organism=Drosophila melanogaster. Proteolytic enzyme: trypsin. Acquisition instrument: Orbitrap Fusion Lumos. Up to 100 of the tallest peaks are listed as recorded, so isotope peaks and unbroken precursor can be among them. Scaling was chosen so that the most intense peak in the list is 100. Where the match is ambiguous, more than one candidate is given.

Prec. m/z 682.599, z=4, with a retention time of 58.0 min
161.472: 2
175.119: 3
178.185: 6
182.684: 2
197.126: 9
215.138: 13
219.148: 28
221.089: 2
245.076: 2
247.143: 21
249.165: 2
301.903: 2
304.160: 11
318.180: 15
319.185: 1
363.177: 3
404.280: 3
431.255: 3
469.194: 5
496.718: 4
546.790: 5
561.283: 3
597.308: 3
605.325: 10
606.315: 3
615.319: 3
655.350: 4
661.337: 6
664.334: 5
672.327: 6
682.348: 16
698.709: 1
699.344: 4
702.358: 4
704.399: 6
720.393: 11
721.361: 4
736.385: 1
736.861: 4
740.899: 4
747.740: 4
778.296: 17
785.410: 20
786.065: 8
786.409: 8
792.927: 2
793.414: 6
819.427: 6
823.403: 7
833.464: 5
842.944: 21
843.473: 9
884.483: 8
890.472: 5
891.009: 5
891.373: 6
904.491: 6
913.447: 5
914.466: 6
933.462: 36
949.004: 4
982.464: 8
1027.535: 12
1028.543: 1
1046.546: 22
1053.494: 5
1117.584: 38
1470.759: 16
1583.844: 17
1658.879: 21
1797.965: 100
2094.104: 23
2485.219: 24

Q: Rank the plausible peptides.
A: EIEDFLNAHPQVIEAHVIGVPDER
P(correct): 0.99

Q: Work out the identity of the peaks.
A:
175.119  y1
304.160  y2
672.327  y6
785.410  y7
884.483  y8
546.790  y10++
1658.879  y15
2094.104  y19
698.709  y19+++
747.740  y20+++
786.065  y21+++
2485.219  y22
469.194  b4-H2O
913.447  b16-H2O++
215.138  a2
363.177  internal-HPQ
786.409  y7 13C
Probably mixed in: VFALNDVTSELR (2+), giving b2 247.143, b3 318.180, y5 605.325, y8 933.462, y9 1046.546, y10 1117.584